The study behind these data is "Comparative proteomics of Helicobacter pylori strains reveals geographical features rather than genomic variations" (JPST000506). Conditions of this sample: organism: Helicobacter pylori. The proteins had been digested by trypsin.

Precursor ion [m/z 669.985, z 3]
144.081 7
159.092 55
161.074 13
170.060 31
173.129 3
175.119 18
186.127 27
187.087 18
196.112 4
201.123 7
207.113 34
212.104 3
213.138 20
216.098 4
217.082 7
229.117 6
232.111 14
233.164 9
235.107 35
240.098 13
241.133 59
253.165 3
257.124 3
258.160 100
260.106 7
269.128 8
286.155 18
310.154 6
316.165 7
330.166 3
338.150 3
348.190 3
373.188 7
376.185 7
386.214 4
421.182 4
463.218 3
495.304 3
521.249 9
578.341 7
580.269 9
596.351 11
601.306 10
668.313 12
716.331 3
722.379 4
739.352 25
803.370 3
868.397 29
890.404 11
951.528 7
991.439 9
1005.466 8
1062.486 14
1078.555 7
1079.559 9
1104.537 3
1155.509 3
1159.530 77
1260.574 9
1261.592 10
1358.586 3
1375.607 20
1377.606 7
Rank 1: WVSFIDTPGHEAFSQMR
Assignment confidence: 99%
Modified residues: none
Chemical formula: C91H130N24O26S
Calculated monoisotopic mass: 2006.9309 Da
Share of listed intensity explained: 61%
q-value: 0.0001
Protein match: Translation initiation factor IF-2 (infB, P55972)
Location: 493-509
Neutral mass: 2006.933 Da
Residues whose order the peaks leave open: W1-V2, F4-I5, S14-M16
Ion assignments:
ion	m/z
a2	258.160
y10	1159.530
W immonium	159.092
internal SF	235.107
internal SF-CO	207.113
y7	868.397
y6	739.352
y12	1375.607
b2	286.155
y1	175.119
internal QM-CO	232.111
y9	1062.486
y5	668.313
y11	1260.574
y4	521.249
y10++	580.269
y8	1005.466
internal DT	217.082
internal FID	376.185
internal QM	260.106
internal ID-CO	201.123
b3	373.188
internal ID	229.117
internal PGHE	421.182
internal SQ	216.098
internal IDT	330.166
internal SFID	463.218
y12-NH3	1358.586
internal SFI	348.190